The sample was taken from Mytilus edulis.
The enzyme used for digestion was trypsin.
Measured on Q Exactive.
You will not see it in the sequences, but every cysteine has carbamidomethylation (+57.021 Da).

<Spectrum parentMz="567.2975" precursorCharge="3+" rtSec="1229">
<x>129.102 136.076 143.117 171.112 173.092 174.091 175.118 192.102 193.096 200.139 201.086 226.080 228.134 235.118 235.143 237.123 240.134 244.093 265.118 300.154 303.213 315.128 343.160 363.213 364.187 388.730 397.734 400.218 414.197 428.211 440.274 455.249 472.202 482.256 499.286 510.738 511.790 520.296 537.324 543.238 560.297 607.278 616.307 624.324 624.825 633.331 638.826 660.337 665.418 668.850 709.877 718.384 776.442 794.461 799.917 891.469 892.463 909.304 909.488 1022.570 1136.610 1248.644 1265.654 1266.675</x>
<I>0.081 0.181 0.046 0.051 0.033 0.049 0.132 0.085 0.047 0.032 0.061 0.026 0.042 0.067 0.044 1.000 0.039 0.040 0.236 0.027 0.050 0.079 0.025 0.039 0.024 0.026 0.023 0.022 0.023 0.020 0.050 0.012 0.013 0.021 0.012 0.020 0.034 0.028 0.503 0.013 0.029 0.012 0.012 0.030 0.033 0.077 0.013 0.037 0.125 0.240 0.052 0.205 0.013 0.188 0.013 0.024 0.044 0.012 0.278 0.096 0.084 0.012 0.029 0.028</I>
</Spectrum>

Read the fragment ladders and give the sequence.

The precursor ion at m/z 567.2975 carries charge 3+, so its neutral mass is 1698.871 Da.

y series | from C-terminus | start H2O + H+ (19.018):
y1 175.118: +156.100 = R
y2 303.213: +128.095 = K
y3 440.274: +137.061 = H
y4 537.324: +97.050 = P
y5 665.418: +128.094 = K
y6 794.461: +129.043 = E
y7 909.488: +115.027 = D
y8 1022.570: +113.082 = L/I
y9 1136.610: +114.040 = N
y10 1265.654: +129.044 = E
Between the last y ion and the whole peptide (MH+): 434.22 = an unread stretch

Reading from the N-terminal end, the b series starts at a proton (1.007):
b2 265.118: +264.111 = a gap consistent with T + Y
b3 364.187: +99.069 = V

The complement of y 1265.654 lies 71.04 from b 364.187: A

That gives <264.111>VAENLDEKPHKR; these steps do not settle the rest. Each L may be isoleucine.

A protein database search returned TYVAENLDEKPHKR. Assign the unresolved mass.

264.111 Da is TY, whose residues add up to 264.111.
The peptide's calculated mass is 1698.869 Da.

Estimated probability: 0.99
Ions assigned:
136.08  imm(Y)
143.12  int. VA-CO
171.11  int. VA
173.09  int. AE-CO
175.12  y1
200.14  int. NL-CO
201.09  int. AE
226.08  int. EN-H2O
228.13  int. NL
235.12  int. PH
237.12  a2
244.09  int. EN
265.12  b2
300.15  int. VAE
303.21  y2
315.13  int. AEN
343.16  int. NLD
363.21  int. KPH
364.19  b3
388.73  y6-H2O^2
397.73  y6^2
414.20  int. VAEN
428.21  int. AENL
440.27  y3
455.25  y7^2
472.20  int. ENLD
511.79  y8^2
520.30  y4-NH3
537.32  y4
560.30  y9-NH3^2
624.32  y10-H2O^2
624.83  y10-H2O^2 M+1
633.33  y10^2
660.34  y11-NH3^2
665.42  y5
668.85  y11^2
709.88  y12-NH3^2
718.38  y12^2
794.46  y6
799.92  y13^2
891.47  y7-H2O
892.46  y7-NH3
909.49  y7
1022.57  y8
1136.61  y9
1265.65  y10